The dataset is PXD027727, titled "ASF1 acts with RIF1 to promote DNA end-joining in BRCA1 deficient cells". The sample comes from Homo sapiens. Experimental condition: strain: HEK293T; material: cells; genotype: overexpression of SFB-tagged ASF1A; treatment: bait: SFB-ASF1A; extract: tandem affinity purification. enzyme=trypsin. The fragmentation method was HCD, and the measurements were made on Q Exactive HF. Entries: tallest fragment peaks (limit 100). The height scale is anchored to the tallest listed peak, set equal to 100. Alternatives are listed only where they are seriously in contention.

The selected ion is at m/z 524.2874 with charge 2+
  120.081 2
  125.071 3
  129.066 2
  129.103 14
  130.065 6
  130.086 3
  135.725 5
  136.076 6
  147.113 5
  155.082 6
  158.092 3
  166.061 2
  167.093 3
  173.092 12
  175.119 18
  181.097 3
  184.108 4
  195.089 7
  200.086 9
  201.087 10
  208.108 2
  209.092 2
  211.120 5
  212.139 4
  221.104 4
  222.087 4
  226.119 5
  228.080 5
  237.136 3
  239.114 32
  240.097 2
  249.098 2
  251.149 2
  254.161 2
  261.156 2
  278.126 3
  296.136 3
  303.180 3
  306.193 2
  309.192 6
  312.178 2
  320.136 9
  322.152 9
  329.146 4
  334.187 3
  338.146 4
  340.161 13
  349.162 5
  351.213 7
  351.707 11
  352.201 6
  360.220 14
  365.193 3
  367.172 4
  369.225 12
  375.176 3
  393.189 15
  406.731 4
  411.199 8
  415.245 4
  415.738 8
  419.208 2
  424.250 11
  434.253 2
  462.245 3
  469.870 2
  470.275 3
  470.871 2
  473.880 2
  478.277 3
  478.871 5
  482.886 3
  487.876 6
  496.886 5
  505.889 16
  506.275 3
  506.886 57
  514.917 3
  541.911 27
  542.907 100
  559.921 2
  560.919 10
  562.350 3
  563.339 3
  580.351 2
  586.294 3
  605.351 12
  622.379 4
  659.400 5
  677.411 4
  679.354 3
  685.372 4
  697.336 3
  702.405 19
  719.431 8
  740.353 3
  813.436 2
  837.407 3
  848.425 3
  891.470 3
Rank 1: AEQPPRPPR, 0.90
Formula: C45H74N16O13
Precursor error: -1.8 ppm
Matched intensity: 23%
Bond coverage: 5 of 8
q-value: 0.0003
Source protein: Ubinuclein-2 (UBN2, Q6ZU65)
Protein positions: 116-124
Residues the ladder does not order: A1-E2, P5-R6
Peak labels: 158.092 is y_1-17, 173.092 is a_2, 175.119 is y_1, 201.087 is b_2, 254.161 is y_2-18, 303.180 is y_5-17^2, 329.146 is b_3, 351.213 is y_3-18, 351.707 is y_6-17^2, 352.201 is y_3-17, 360.220 is y_6^2, 369.225 is y_3, 415.738 is y_7-17^2, 424.250 is y_7^2, 605.351 is y_5-17, 622.379 is y_5, 679.354 is b_6, 702.405 is y_6-17, 719.431 is y_6